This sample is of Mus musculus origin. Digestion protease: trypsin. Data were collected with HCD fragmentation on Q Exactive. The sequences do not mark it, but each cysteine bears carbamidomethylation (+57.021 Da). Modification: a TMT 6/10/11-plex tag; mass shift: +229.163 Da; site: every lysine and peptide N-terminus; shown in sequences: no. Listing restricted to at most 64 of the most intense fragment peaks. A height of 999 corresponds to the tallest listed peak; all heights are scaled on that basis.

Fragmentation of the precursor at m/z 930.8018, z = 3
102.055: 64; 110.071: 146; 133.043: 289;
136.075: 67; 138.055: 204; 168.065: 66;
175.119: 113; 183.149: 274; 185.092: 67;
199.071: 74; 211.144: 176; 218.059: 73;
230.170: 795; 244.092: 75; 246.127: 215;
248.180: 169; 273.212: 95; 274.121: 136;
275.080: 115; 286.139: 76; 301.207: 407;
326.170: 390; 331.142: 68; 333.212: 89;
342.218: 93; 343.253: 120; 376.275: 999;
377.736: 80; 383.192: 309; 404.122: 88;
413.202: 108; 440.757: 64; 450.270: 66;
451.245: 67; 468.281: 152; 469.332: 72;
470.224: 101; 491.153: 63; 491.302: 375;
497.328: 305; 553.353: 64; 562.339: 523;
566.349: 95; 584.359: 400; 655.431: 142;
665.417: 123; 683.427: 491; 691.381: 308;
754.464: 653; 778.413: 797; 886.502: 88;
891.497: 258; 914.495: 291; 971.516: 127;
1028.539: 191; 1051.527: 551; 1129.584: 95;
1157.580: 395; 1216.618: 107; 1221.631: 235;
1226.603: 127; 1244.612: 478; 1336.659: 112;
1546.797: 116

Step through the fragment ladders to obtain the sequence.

The 3+ precursor at m/z 930.8018 corresponds to a neutral mass of 2789.384 Da.

Start at 19.018 (water plus a proton) and follow the y series from the C-terminus:
y1 376.275: +357.257 = K(+229.16)
y2 491.302: +115.027 = D
y3 562.339: +71.037 = A
y4 691.381: +129.042 = E
y5 778.413: +87.032 = S
y6 891.497: +113.084 = L/I
y7 1051.527: +160.030 = C(+57.02)
y9 1221.631: +170.104 = a mass that would fit A + V, or G + L/I
y10 1336.659: +115.028 = D
y12 1546.797: +210.138 = a mass that would fit L/I + P
Interval from the last y ion to the full peptide (MH+): 1243.59 = a stretch of undetermined residues

We read the b series from the N-terminus, starting from a proton (1.007):
b1 301.207: +300.200 = A with the terminal +229.16
b3 497.328: +196.121 = a mass that would fit P + V
b4 584.359: +87.031 = S
b5 683.427: +99.068 = V
b6 754.464: +71.037 = A
b7 914.495: +160.031 = C(+57.02)
b8 971.516: +57.021 = G
b9 1028.539: +57.023 = G
b10 1157.580: +129.041 = E
b11 1244.612: +87.032 = S

So far the sequence reads A[gap 196.121]SVACGGES[gap 210.138]D[gap 170.104]CLSEADK, with masses in place of the unread parts. Each L may be isoleucine.

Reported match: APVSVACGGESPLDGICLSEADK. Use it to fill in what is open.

The gap of 196.121 is PV, calculated 196.121.
The gap of 210.138 is PL, calculated 210.137.
The gap of 170.104 is GI, calculated 170.106.
Calculated mass 2789.398 Da; observed 2789.384 Da.

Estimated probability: 99%
Peak annotations: 102.055 (Imm-E); 133.043 (Imm-C(cam)); 183.149 (internal-PL-CO); 185.092 (internal-SP); 211.144 (internal-PL); 218.059 (internal-CG); 230.170 (whole tag); 244.092 (internal-GGE); 246.127 (internal-IC-CO); 273.212 (a1+); 274.121 (internal-IC); 275.080 (internal-CGG); 286.139 (internal-LDG); 301.207 (b1+); 326.170 (internal-PLD); 331.142 (internal-VAC); 376.275 (y1+); 383.192 (internal-PLDG); 404.122 (internal-CGGE); 413.202 (internal-SPLD); 469.332 (a3+); 491.302 (y2+); 497.328 (b3+); 562.339 (y3+); 566.349 (b4-H2O+); 584.359 (b4+); 655.431 (a5+); 665.417 (b5-H2O+); 683.427 (b5+); 691.381 (y4+); 754.464 (b6+); 778.413 (y5+); 886.502 (a7+); 891.497 (y6+); 914.495 (b7+); 971.516 (b8+); 1028.539 (b9+); 1051.527 (y7+); 1129.584 (a10+); 1157.580 (b10+); 1216.618 (a11+); 1221.631 (y9+); 1226.603 (b11-H2O+); 1244.612 (b11+); 1336.659 (y10+); 1546.797 (y12+)